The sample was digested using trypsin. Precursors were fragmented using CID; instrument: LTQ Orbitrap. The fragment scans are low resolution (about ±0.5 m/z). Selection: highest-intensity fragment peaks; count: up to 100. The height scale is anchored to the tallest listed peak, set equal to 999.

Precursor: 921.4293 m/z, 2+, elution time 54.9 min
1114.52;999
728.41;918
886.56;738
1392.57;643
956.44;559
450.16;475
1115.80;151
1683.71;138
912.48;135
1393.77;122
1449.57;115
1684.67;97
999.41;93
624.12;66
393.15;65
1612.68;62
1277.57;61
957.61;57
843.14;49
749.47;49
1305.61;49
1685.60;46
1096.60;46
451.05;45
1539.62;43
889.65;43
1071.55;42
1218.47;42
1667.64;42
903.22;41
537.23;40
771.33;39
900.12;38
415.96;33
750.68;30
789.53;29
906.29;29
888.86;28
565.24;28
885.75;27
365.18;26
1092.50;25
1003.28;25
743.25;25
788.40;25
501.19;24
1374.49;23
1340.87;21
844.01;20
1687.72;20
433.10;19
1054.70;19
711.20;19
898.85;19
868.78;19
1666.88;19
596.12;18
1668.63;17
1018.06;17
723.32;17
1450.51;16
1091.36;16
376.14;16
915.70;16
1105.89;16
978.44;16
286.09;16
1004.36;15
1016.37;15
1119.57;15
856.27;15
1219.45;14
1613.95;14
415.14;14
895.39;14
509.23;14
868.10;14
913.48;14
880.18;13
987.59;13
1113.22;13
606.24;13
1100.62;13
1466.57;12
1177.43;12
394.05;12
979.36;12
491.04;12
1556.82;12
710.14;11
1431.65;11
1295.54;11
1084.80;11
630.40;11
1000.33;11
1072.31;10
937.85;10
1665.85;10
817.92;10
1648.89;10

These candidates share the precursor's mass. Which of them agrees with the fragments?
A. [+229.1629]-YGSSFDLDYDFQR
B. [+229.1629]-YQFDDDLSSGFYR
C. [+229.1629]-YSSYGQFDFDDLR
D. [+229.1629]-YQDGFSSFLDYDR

Answer: A, [+229.1629]-YGSSFDLDYDFQR. A count of matched b and y ions gives 20 for A, 5 for B, 5 for C and 5 for D.

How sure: 99%
Peak labels: 1114.52 -> b8, 728.41 -> y5, 886.56 -> b6, 1392.57 -> y11, 956.44 -> y7, 450.16 -> y3 or b2, 912.48 -> parent-H2O²⁺, 1449.57 -> y12, 999.41 -> b7, 393.15 -> b1, 1277.57 -> b9, 957.61 -> y7+i, 1305.61 -> y10, 1096.60 -> b8-H2O, 1539.62 -> b11, 1071.55 -> y8, 1218.47 -> y9, 1667.64 -> b12, 537.23 -> b3, 771.33 -> b5, 565.24 -> y4, 365.18 -> a1, 743.25 -> a5, 1668.63 -> b12+i, 1450.51 -> y12+i, 1219.45 -> y9+i, 394.05 -> b1+i, 1000.33 -> b7+i